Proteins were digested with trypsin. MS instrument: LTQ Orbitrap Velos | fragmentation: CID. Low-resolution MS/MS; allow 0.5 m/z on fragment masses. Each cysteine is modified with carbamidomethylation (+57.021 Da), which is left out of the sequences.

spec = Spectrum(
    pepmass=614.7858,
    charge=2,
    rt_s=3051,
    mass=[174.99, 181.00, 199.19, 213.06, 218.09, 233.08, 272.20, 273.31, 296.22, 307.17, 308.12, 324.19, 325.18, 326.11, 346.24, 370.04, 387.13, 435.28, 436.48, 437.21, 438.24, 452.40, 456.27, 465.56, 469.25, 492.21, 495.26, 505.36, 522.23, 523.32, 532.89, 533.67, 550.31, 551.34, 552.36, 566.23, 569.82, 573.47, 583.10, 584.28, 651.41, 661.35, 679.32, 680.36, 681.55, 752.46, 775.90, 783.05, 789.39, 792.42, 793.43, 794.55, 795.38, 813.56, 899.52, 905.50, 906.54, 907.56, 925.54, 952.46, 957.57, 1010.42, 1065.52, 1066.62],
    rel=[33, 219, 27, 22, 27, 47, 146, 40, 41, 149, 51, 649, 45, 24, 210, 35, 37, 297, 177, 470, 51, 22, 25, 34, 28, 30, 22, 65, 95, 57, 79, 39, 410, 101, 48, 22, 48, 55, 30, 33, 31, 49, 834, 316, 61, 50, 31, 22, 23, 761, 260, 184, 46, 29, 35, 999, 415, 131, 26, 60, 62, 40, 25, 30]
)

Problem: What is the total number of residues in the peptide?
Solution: The peptide has 9 residues.

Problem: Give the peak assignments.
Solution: 272.20 y2 +PR; 435.28 y3 +Y; 550.31 y4 +D; 679.32 y5 +E; 792.42 y6 +I; 905.50 y7 +L; 1065.52 y8 +C; 324.19 b2 +YC; 437.21 b3 +L; 957.57 b7; 296.22 a2; 522.23 a4; 438.24 b3 isotope; 551.34 y4 isotope; 680.36 y5 isotope; 793.43 y6 isotope; 906.54 y7 isotope

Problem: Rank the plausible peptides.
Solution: YCLIEDYPR
Estimated confidence: 99%

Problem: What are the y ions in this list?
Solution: y2, y3, y4, y5, y6, y7 and y8.

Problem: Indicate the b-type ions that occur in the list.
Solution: b2, b3 and b7.

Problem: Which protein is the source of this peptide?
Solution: Epididymal sperm-binding protein 1 (ELSPBP1, Q7YR83), residues 65 to 73.